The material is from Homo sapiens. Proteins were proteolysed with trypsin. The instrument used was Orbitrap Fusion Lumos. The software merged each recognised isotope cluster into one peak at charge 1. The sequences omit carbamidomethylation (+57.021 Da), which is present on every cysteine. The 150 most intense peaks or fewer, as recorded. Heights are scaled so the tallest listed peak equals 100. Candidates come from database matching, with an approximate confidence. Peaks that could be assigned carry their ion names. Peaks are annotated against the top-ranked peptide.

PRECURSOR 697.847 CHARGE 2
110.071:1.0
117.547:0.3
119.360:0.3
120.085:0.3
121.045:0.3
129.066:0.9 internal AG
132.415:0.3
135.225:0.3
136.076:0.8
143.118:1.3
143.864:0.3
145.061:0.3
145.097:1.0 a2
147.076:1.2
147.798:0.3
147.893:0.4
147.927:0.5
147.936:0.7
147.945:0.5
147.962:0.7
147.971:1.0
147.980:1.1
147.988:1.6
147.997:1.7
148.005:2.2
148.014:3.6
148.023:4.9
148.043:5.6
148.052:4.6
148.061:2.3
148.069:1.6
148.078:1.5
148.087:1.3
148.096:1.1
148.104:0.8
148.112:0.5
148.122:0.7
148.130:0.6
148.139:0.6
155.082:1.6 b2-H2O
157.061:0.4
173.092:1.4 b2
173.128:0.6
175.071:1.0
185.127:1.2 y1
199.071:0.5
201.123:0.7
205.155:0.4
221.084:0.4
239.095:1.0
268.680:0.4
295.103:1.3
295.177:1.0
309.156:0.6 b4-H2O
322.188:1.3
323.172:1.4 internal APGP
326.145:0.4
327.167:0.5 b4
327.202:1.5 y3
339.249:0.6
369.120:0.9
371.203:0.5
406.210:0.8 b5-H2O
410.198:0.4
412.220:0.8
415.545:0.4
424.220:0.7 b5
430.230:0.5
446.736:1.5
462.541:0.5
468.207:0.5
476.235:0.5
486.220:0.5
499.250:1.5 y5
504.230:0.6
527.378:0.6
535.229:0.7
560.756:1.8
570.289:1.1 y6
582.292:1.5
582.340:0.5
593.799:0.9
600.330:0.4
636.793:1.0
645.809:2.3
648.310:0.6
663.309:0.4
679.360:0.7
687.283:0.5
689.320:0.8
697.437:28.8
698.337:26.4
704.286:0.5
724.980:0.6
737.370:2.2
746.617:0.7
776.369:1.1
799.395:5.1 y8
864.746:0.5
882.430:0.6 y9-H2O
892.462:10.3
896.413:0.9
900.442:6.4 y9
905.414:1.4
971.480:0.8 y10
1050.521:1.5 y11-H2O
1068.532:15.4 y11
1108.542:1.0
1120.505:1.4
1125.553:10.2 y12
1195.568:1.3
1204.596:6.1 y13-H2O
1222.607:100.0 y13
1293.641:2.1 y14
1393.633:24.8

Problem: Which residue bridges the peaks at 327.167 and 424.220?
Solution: gap=97.053; residue=proline (P); residue mass=97.053

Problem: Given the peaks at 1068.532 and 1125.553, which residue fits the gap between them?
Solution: The gap comes to 57.021. The residue that fits is glycine (G), residue mass 57.021.

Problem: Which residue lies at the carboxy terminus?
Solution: The residue is arginine (R).

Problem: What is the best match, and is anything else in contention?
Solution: TAPGPATTQAGDAAR(+10) [almost certain]

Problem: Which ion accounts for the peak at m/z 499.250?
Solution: The identity of the m/z 499.250 peak is y5: the last 5 residues (GDAAR), charge 1+.

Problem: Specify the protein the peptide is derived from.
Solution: Synaptogyrin-3 (SYNGR3, O43761), residues 133 to 147.

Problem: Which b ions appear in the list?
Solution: b2, b4 and b5.

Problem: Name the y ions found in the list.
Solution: y1, y3, y5, y6, y8, y9, y10, y11, y12, y13 and y14.